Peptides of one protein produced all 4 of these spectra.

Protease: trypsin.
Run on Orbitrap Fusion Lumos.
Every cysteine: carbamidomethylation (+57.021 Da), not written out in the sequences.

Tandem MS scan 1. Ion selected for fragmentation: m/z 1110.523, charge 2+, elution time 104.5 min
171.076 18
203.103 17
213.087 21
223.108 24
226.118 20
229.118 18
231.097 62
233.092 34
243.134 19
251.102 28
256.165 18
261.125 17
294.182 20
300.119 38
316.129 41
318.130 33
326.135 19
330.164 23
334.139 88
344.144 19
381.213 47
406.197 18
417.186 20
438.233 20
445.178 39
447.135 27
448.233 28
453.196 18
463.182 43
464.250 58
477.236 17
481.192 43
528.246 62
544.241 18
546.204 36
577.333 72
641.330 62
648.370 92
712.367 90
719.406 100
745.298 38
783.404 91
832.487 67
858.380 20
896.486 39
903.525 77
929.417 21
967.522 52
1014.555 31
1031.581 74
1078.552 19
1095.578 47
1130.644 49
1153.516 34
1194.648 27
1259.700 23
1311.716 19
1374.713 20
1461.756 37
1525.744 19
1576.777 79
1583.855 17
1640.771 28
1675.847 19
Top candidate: YSTEVDSDEVQALAALM[+15.9949]SFK
Match probability: 0.99
Annotation: {"294.18": "y(2)", "381.21": "y(3)", "528.25": "y(4)", "641.33": "y(5)", "712.37": "y(6)", "783.40": "y(7)", "896.49": "y(8)", "967.52": "y(9)", "1095.58": "y(10)", "1194.65": "y(11)", "1525.74": "y(14)", "1640.77": "y(15)", "251.10": "b(2)", "481.19": "b(4)", "464.25": "y(4)-64", "577.33": "y(5)-64", "648.37": "y(6)-64", "719.41": "y(7)-64", "832.49": "y(8)-64", "903.53": "y(9)-64", "1031.58": "y(10)-64", "1078.55": "y(10)-17", "1259.70": "y(12)-64", "1374.71": "y(13)-64", "1461.76": "y(14)-64", "1576.78": "y(15)-64", "1675.85": "y(16)-64", "233.09": "b(2)-18", "334.14": "b(3)-18", "463.18": "b(4)-18", "223.11": "a(2)", "453.20": "a(4)", "256.17": "int. ALA", "300.12": "int. STE-18", "318.13": "int. STE", "326.14": "int. EVD-18", "330.16": "int. TEV", "344.14": "int. EVD", "447.14": "int. DSDE"}

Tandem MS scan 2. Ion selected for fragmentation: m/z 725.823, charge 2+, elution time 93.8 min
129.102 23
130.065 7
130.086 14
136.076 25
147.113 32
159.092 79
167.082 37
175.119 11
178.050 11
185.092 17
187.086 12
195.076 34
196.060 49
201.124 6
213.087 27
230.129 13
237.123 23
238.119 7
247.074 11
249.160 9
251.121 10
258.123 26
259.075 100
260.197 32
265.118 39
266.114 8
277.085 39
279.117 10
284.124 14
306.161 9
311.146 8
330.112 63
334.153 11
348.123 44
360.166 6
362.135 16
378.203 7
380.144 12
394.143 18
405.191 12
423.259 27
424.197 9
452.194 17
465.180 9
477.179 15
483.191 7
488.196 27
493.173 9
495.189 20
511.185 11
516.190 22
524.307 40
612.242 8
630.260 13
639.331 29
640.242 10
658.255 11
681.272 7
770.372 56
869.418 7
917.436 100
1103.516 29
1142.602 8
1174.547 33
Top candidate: EM[+15.9949]AWFMDTYIK
Match probability: 0.99
Annotation: {"147.11": "y(1)", "260.20": "y(2)", "423.26": "y(3)", "524.31": "y(4)", "639.33": "y(5)", "770.37": "y(6)", "917.44": "y(7)", "1103.52": "y(8)", "1174.55": "y(9)", "277.09": "b(2)", "348.12": "b(3)", "681.27": "b(5)", "129.10": "y(1)-18", "130.09": "y(1)-17", "213.09": "b(2)-64", "259.08": "b(2)-18", "284.12": "b(3)-64", "330.11": "b(3)-18", "516.19": "b(4)-18", "230.13": "int. AW-28", "237.12": "int. TY-28", "247.07": "int. MD", "251.12": "int. FM-28", "258.12": "int. AW", "265.12": "int. TY", "279.12": "int. FM", "306.16": "int. WF-28", "334.15": "int. WF", "362.14": "int. DTY-18", "378.20": "int. TYI", "380.14": "int. DTY", "394.14": "int. FMD", "405.19": "int. AWF", "495.19": "int. FMDT", "511.19": "int. MDTY", "136.08": "imm. Y", "159.09": "imm. W"}

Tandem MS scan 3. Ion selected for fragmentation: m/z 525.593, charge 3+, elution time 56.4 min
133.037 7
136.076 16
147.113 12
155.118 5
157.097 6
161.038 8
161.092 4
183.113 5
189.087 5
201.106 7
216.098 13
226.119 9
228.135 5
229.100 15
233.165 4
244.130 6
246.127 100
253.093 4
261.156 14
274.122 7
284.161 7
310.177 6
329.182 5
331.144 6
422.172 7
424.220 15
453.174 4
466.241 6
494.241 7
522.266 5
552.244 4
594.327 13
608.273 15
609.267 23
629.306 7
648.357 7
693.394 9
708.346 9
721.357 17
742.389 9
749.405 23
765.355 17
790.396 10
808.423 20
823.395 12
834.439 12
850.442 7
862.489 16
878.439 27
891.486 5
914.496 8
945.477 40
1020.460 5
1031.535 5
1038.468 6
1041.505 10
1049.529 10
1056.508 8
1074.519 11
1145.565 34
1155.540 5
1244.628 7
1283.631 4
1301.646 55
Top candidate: CIGVAEHDVGIYNK
Match probability: 0.99
Annotation: {"147.11": "y(1)", "261.16": "y(2)", "424.22": "y(3)", "594.33": "y(5)", "693.39": "y(6)", "808.42": "y(7)", "945.48": "y(8)", "1074.52": "y(9)", "1145.57": "y(10)", "1244.63": "y(11)", "1301.65": "y(12)", "274.12": "b(2)", "331.14": "b(3)", "1038.47": "b(10)", "244.13": "y(2)-17", "1056.51": "y(9)-18", "1283.63": "y(12)-18", "1020.46": "b(10)-18", "246.13": "a(2)", "157.10": "int. GV", "228.14": "int. GVA", "253.09": "int. HD", "453.17": "int. AEHD", "136.08": "imm. Y"}
Probable second peptide in the scan: HGLGTYIYK, 2+, precursor 526.28. Ions: y(2) 310.18, b(5) 466.24, b(6) 629.31, b(7) 742.39, y(8) 914.50

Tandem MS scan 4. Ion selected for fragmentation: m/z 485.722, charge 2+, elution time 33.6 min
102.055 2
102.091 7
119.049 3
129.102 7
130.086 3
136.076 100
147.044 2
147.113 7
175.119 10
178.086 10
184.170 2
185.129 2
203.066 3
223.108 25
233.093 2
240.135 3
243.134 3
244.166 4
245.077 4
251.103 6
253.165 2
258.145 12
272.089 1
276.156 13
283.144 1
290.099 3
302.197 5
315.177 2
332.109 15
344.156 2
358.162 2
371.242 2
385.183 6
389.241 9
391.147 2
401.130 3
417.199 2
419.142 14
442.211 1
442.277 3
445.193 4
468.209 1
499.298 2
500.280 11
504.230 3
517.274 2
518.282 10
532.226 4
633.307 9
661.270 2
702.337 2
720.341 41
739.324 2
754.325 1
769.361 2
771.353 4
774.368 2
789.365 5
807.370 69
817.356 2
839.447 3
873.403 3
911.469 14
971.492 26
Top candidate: YSSDEIEK
Match probability: 0.99
Annotation: {"147.11": "y(1)", "276.16": "y(2)", "389.24": "y(3)", "518.28": "y(4)", "633.31": "y(5)", "720.34": "y(6)", "807.37": "y(7)", "251.10": "b(2)", "129.10": "y(1)-18", "130.09": "y(1)-17", "258.15": "y(2)-18", "702.34": "y(6)-18", "789.37": "y(7)-18", "233.09": "b(2)-18", "223.11": "a(2)", "203.07": "int. SD", "243.13": "int. EI", "245.08": "int. DE", "272.09": "int. SSD-18", "290.10": "int. SSD", "332.11": "int. SDE", "358.16": "int. DEI", "419.14": "int. SSDE", "445.19": "int. SDEI", "102.06": "imm. E", "136.08": "imm. Y"}

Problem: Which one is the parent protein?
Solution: Glutamate dehydrogenase (g.30546, A0A1B6F7Z4, Cuerna arida).

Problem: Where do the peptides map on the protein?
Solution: YSTEVDSDEVQALAALMSFK (137-156), YSSDEIEK (178-185), EMAWFMDTYIK (217-227), CIGVAEHDVGIYNK (312-325).

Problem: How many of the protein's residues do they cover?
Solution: The peptides include 53 of the 540 residues of the protein (10%).